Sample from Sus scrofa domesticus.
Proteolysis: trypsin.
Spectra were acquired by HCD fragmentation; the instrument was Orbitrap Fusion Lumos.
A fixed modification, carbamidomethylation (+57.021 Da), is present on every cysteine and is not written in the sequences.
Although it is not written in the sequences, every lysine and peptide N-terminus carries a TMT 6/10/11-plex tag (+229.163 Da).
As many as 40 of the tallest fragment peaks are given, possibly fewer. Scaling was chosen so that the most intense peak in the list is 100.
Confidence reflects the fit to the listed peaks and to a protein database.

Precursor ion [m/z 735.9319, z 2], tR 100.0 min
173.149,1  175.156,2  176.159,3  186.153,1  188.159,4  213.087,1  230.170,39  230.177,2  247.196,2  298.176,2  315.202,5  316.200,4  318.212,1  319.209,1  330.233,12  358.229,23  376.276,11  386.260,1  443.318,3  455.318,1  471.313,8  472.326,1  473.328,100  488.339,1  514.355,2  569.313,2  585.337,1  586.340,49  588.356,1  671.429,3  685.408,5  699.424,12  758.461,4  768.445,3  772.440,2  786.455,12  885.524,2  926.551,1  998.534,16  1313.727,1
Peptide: QLDLSPDPK [0.99]
Modified residues: only the fixed ones
Precursor mass error: -0.2 ppm
Share of listed intensity explained: 89%
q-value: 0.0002
Neutral mass: 1469.849 Da
Annotated peaks:
ion	m/z
y1	376.28
y2	473.33
y3	588.36
y4	685.41
y5	772.44
y6	885.52
b1	358.23
b2	471.31
b3	586.34
b4	699.42
b5	786.46
b7	998.53
y2-H2O	455.32
b3-NH3	569.31
b5-H2O	768.45
a1	330.23
a2	443.32
a4	671.43
a5	758.46
int PD	213.09
int LSP	298.18
whole tag	230.17